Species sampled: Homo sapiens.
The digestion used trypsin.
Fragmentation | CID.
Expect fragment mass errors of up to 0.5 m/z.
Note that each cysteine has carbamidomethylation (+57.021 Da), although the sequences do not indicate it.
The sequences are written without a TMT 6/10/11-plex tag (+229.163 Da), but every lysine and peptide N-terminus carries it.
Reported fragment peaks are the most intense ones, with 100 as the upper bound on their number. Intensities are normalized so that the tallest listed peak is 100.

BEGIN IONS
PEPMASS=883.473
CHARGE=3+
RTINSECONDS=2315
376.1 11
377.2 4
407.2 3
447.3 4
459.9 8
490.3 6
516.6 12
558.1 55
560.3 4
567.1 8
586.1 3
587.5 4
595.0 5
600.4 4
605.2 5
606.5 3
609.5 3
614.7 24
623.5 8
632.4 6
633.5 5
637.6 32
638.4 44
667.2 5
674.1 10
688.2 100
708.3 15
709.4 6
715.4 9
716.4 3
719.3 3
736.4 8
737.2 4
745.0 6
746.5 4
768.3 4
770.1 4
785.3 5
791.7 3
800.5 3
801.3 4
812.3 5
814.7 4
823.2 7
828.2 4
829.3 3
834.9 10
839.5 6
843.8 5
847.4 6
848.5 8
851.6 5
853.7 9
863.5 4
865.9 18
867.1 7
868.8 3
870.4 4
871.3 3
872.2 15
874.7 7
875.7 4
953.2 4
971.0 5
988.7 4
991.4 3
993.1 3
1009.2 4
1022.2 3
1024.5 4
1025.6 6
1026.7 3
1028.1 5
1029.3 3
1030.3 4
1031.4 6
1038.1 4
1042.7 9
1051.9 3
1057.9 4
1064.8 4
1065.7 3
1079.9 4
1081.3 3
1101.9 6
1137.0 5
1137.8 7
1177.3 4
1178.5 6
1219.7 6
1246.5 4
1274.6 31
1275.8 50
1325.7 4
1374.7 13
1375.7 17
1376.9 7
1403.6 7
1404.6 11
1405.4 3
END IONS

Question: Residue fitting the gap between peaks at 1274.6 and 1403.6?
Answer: The gap equals 129.0 and corresponds to glutamate (E), which has a residue mass of 129.0.

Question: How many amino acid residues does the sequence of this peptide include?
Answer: 22 residues.

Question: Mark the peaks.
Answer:
490.3	y4
605.2	y5 +D
1177.3	y11
1274.6	y12 +P
637.6	y12²⁺
1403.6	y13 +E
865.9	y16²⁺ +LTI
708.3	b4
459.9	b6²⁺ +PL
516.6	b7²⁺ +L
1374.7	b10 +TIE
688.2	b10²⁺
567.1	a3 or b8²⁺
709.4	b4 13C

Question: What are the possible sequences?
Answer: VEHLPLLTIEPPSDSSVDLSDR
ID confidence: firm
Competing matches: none close

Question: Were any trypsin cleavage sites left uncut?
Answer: No site was missed.

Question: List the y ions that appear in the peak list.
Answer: y4, y5, y11, y12, y13 and y16.